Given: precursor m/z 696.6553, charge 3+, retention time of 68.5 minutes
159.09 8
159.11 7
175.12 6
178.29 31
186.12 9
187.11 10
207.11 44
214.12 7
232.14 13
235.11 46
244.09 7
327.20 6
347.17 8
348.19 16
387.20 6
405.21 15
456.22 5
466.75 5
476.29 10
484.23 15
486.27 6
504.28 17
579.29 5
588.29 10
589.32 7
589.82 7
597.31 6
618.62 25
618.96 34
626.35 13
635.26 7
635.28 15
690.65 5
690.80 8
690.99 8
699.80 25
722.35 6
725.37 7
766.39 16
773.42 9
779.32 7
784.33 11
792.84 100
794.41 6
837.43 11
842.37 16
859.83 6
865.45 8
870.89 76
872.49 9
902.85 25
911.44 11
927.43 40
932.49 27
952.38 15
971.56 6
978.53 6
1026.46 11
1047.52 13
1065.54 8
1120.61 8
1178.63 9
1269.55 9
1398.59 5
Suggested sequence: SFLGVWENEN[+0.9840]GEQIHDGR (confidence 0.98)
PTMs: deamidation on N10
Elemental formula: C90H130N26O32
Calculated monoisotopic mass: 2086.9344 Da
Error: +4.6 ppm
Explained intensity: 67%
Protein's organism: Escherichia coli
Measured neutral mass: 2086.944 Da
Annotated peaks: 159.09 Imm-W, 175.12 y1, 207.11 a2, 232.14 y2, 235.11 b2, 244.09 internal-EN, 347.17 y3, 348.19 b3, 387.20 b4-H2O, 405.21 b4, 456.22 y8^2, 476.29 a5, 484.23 y4, 486.27 b5-H2O, 504.28 b5, 597.31 y5, 618.62 y16^3, 618.96 y16^3+i, 635.28 y11^2, 690.65 precursor-H2O^3, 690.80 y12-H2O^2, 690.99 precursor-NH3^3, 699.80 y12^2, 725.37 y6, 784.33 y13-NH3^2, 792.84 y13^2, 842.37 y14^2, 870.89 y15^2, 911.44 y8, 927.43 y16^2, 1026.46 y9, 1269.55 y11, 1398.59 y12

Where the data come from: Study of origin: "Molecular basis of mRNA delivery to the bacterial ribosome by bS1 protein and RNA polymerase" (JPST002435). The sample is from Escherichia coli. Experimental condition: fraction: peptide SEC fraction 11. Protease: trypsin. Acquisition: HCD on Orbitrap Fusion Lumos.